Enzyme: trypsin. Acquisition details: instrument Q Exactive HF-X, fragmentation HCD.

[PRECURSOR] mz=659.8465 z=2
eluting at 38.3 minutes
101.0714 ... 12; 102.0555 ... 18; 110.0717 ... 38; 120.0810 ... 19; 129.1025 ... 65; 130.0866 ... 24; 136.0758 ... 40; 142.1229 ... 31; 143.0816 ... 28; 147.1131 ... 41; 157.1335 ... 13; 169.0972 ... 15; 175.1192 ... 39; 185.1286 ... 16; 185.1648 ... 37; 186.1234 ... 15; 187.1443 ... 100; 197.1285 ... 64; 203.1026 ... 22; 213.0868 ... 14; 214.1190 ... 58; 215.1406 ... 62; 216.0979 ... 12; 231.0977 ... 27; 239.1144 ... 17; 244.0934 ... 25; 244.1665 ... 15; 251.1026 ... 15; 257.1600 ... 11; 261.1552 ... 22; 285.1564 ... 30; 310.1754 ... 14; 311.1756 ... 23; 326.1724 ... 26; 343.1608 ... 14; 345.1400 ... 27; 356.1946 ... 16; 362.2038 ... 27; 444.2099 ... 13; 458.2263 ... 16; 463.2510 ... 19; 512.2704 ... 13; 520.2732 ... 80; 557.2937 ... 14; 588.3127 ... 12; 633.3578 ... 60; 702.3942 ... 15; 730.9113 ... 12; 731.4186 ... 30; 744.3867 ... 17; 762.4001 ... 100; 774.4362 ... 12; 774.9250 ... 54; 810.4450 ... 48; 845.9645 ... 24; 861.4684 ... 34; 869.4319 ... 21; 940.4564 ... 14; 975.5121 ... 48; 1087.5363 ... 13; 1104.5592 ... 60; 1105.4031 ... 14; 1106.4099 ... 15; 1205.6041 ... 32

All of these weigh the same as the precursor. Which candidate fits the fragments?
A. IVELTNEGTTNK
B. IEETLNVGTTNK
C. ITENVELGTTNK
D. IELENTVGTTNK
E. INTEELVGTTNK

(C)
Per candidate, the matched b and y ions number 6 for A, 7 for B, 14 for C, 7 for D and 9 for E.

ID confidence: 0.99
Peak identities: 102.06 = Imm-E, 129.10 = y1-H2O, 130.09 = y1-NH3, 147.11 = y1, 186.12 = int(NV-CO), 187.14 = a2, 197.13 = b2-H2O, 203.10 = int(TT), 213.09 = int(TE-H2O), 214.12 = int(NV), 215.14 = b2, 216.10 = int(TN), 231.10 = int(TE), 244.09 = int(EN), 261.16 = y2, 326.17 = b3-H2O, 343.16 = int(ENV), 345.14 = int(TEN), 362.20 = y3, 444.21 = int(TENV), 458.23 = b4, 463.25 = y4, 520.27 = y5, 557.29 = b5, 633.36 = y6, 744.39 = y7-H2O, 762.40 = y7, 861.47 = y8, 940.46 = b9-NH3, 975.51 = y9, 1087.54 = y10-NH3, 1104.56 = y10, 1205.60 = y11